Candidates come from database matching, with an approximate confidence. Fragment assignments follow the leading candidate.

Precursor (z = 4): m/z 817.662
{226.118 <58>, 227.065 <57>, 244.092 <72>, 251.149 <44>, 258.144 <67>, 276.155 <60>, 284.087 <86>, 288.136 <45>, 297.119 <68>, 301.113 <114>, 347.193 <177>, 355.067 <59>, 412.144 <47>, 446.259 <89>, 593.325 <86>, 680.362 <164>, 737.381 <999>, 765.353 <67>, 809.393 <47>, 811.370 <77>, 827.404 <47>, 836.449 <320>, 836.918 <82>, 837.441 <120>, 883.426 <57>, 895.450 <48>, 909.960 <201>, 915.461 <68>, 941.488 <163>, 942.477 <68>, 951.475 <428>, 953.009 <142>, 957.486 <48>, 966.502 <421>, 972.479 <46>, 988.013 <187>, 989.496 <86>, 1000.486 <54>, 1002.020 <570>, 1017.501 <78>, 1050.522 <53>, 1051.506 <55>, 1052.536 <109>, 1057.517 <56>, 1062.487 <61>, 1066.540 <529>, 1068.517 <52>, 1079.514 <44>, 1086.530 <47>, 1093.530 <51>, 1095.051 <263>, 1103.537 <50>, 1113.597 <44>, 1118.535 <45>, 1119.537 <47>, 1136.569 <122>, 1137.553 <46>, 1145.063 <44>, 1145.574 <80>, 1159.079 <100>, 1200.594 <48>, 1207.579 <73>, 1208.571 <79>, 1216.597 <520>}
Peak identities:
* 276.155 = y(2) +EK
* 347.193 = y(3) +A
* 446.259 = y(4) +V
* 593.325 = y(5) +F
* 680.362 = y(6) +S
* 737.381 = y(7) +G
* 836.449 = y(8) +V
* 951.475 = y(9) +D
* 1136.569 = y(11) +GQ
* 288.136 = b(3) +VGM
* 1113.597 = b(10)
* 909.960 = b(15)++
* 966.502 = b(16)++ +L
* 1002.020 = b(17)++ +A
* 1066.540 = b(18)++ +E
* 1095.051 = b(19)++ +G
* 1159.079 = b(20)++ +Q
* 1216.597 = b(21)++ +D
* 258.144 = y(2)-H2O
* 1118.535 = y(11)-H2O
* 1119.537 = y(11)-NH3
* 957.486 = b(16)-H2O++
* 1086.530 = b(19)-NH3++
* 1207.579 = b(21)-H2O++
* 244.092 = internal-QD
* 301.113 = internal-GQD
Possible identities:
* VGMLWREAGLSWREFLAEGQDVGSFVAEK (99%)
Molecular formula: C148H223N39O43S | Calculated monoisotopic mass: 3266.6183 Da | Bonds covered: 15 of 28 | From protein: Eukaryotic translation initiation factor 4 gamma 1 (Eif4g1, Q6NZJ6) | Position in protein: 1392-1420 | Taxon: Mus musculus | Order not fixed by the main ion series: V1-M3, L4-L10, S11-F15, E28-K29

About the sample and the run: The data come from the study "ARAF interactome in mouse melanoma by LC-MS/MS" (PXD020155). The origin of the sample is Mus musculus. Experimental condition: strain: NRAS-mutated mouse melanoma cells; material: cultured melanoma cells; medium: HAM F-12 with 10% fetal bovine serum; extract: anti-ARAF immunoprecipitation, on-bead tryptic digest. Proteolysis was carried out with trypsin. The measurements used Q Exactive HF-X as the mass spectrometer and HCD for fragmentation.